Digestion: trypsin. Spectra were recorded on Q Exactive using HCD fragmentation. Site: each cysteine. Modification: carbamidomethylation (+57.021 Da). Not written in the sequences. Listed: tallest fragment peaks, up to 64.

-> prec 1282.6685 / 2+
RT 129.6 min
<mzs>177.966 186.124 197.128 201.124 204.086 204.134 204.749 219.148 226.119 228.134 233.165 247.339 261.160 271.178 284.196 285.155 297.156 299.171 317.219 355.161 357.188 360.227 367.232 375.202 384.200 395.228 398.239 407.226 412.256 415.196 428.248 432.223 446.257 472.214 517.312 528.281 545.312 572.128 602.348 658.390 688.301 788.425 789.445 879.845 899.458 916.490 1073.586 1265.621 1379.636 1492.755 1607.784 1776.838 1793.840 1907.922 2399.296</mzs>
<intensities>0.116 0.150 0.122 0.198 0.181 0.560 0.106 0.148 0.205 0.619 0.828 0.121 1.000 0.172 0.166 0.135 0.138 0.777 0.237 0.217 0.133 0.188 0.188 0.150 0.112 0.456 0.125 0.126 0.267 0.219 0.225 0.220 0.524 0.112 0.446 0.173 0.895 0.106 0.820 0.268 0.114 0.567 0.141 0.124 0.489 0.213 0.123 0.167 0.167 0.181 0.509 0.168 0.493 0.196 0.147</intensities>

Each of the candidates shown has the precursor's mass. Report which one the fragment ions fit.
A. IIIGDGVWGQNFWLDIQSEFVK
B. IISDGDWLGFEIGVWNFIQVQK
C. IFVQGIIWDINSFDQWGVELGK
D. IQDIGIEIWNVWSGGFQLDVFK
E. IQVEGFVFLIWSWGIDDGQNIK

Candidate C, IFVQGIIWDINSFDQWGVELGK. Counting the matched b and y ions gives 0 for A, 0 for B, 15 for C, 0 for D and 0 for E.

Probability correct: 99%
Fragment assignments:
| m/z | ion |
|---|---|
| 204.134 | y2 |
| 317.219 | y3 |
| 446.257 | y4 |
| 602.348 | y6 |
| 788.425 | y7 |
| 916.490 | y8 |
| 1265.621 | y11 |
| 1379.636 | y12 |
| 1492.755 | y13 |
| 1607.784 | y14 |
| 1793.840 | y15 |
| 261.160 | b2 |
| 360.227 | b3 |
| 545.312 | b5 |
| 658.390 | b6 |
| 186.124 | y2-H2O |
| 428.248 | y4-H2O |
| 899.458 | y8-NH3 |
| 1776.838 | y15-NH3 |
| 528.281 | b5-NH3 |
| 233.165 | a2 |
| 517.312 | a5 |
| 228.134 | VQ internal |
| 284.196 | GII internal |
| 285.155 | VQG internal |
| 299.171 | QGI internal |
| 375.202 | FVQ internal |
| 398.239 | VQGI internal |
| 412.256 | QGII internal |
| 415.196 | IWD internal |
| 432.223 | FVQG internal |